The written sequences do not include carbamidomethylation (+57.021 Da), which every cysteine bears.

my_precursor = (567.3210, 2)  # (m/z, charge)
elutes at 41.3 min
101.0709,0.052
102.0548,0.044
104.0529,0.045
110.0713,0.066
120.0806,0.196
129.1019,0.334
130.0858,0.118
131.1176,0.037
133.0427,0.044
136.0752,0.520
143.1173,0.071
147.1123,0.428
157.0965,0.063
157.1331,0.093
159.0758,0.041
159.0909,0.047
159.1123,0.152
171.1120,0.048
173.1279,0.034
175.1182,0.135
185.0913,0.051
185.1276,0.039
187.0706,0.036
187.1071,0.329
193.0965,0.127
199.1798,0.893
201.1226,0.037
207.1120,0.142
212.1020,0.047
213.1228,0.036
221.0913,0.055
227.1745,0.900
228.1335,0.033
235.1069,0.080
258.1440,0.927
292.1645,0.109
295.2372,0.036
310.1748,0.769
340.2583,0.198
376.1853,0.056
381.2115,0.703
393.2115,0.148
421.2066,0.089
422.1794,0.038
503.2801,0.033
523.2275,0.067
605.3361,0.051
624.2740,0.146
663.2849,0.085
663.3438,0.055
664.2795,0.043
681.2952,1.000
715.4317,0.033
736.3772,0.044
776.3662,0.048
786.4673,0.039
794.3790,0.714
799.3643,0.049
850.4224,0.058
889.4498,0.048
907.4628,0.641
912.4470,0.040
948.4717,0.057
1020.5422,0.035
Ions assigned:
175.1182: y1+ +R
422.1794: y3+ +SC
523.2275: y4+ +T
624.2740: y5+ +T
681.2952: y6+ +G
794.3790: y7+ +I
907.4628: y8+ +I
1020.5422: y9+ +I
227.1745: b2+ +LI
340.2583: b3+ +I
663.2849: y6-H2O+
776.3662: y7-H2O+
889.4498: y8-H2O+
199.1798: a2+
143.1173: internal IG-CO
159.0758: internal GT
171.1120: internal IG
133.0427: immonium C(cam)
Peptide: LIIIGTTSCR (very strong)
Formula: C48H88N14O15S
Share of listed intensity explained: 44%
Cleavages seen: 8 of 9
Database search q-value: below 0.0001
Order not shown by the fragments: S8-C9

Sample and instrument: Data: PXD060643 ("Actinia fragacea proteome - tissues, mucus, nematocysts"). The material is from Actinia fragacea. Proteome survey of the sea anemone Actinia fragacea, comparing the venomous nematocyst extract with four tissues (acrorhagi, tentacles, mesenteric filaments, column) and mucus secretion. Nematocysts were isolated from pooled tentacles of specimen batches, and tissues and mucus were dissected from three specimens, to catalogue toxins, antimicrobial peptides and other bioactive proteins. Recorded for this sample: material: nematocysts; extract: SDT buffer protein extract, trypsin digest. The proteins were cleaved with trypsin. Measured on Q Exactive HF.